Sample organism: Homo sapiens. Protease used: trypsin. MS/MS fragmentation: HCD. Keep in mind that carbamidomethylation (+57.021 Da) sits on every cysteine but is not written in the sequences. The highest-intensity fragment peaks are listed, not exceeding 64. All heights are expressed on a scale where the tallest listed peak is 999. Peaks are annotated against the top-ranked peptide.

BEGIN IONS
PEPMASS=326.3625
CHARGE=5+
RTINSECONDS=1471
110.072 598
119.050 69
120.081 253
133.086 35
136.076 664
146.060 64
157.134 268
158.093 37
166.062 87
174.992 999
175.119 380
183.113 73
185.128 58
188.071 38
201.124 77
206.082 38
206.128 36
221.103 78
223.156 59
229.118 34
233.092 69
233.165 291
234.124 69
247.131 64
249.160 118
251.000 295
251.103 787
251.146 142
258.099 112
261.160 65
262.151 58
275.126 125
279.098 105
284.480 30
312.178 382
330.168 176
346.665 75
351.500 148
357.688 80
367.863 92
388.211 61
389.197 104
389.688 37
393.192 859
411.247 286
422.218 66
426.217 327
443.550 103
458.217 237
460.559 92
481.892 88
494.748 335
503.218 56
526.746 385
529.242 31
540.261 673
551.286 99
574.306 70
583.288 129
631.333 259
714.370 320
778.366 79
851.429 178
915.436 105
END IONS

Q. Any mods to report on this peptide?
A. Yes. Modification list: oxidation on M8.

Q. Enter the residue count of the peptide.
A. Residues: 13.

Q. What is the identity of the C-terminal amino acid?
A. Arginine, written R.

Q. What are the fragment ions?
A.
- y1, 175.119
- y2, 312.178
- y3, 411.247
- y3 2+, 206.128
- y4, 574.306
- y5, 631.333
- y6, 778.366
- y6 2+, 389.688
- y7 2+, 458.217
- y8 2+, 526.746
- y8 3+, 351.500
- y9 2+, 583.288
- y9 3+, 389.197
- y10 3+, 443.550
- y11 3+, 481.892
- b2, 185.128
- y1-NH3, 158.093
- y6-CH4SO, 714.370
- y6-CH4SO 2+, 357.688
- y7-CH4SO, 851.429
- y7-CH4SO 2+, 426.217
- y8-CH4SO 2+, 494.748
- y9-CH4SO 2+, 551.286
- a2, 157.134
- internal IHH, 388.211
- internal DYIH, 529.242
- Imm-H, 110.072
- Imm-Y, 136.076

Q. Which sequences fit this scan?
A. ALDYIHHM[+15.9949]GYVHR (near certain)

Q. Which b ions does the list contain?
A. b2.